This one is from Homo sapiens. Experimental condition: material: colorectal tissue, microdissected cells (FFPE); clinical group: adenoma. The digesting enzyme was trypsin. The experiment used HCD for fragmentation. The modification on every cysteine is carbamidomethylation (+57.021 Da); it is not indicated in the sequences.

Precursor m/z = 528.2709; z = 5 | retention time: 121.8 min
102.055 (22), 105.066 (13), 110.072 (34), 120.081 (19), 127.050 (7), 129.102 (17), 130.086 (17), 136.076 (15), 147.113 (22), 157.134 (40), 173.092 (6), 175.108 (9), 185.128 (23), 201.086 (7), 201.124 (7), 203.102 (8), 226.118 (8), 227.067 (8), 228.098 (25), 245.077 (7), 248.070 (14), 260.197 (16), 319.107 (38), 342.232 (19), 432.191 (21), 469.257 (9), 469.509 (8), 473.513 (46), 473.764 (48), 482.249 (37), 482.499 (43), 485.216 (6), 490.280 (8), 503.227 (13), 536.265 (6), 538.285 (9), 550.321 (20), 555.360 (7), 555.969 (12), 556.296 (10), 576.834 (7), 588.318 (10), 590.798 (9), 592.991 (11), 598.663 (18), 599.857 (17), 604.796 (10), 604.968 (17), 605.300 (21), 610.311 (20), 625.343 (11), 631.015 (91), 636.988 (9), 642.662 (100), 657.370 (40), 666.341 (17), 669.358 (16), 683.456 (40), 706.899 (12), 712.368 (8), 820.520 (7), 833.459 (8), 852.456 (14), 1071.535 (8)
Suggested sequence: SCALAEDPQELRDGFQHPARLVK
Estimated probability: 99%
Elemental formula: C113H181N35O36S
Calculated monoisotopic mass: 2636.3129 Da
Bonds covered: 12 of 22
From protein: Cell division cycle and apoptosis regulator protein 1 (CCAR1, Q8IX12)
Organism: Homo sapiens
Observed mass: 2636.318 Da
Residues whose order the peaks leave open: S1-C2, E10-D13, G14-Q16, P18-V22
Fragment ions:
m/z 147.113: y1
m/z 683.456: y6
m/z 342.232: y6++
m/z 820.520: y7
m/z 576.834: y10++
m/z 833.459: y14++
m/z 598.663: y15+++
m/z 631.015: y16+++
m/z 669.358: y17+++
m/z 712.368: y18+++
m/z 248.070: b2
m/z 319.107: b3
m/z 432.191: b4
m/z 503.227: b5
m/z 129.102: y1-H2O
m/z 130.086: y1-NH3
m/z 625.343: y11-H2O++
m/z 485.216: b5-H2O
m/z 102.055: E immonium
m/z 110.072: H immonium
m/z 120.081: F immonium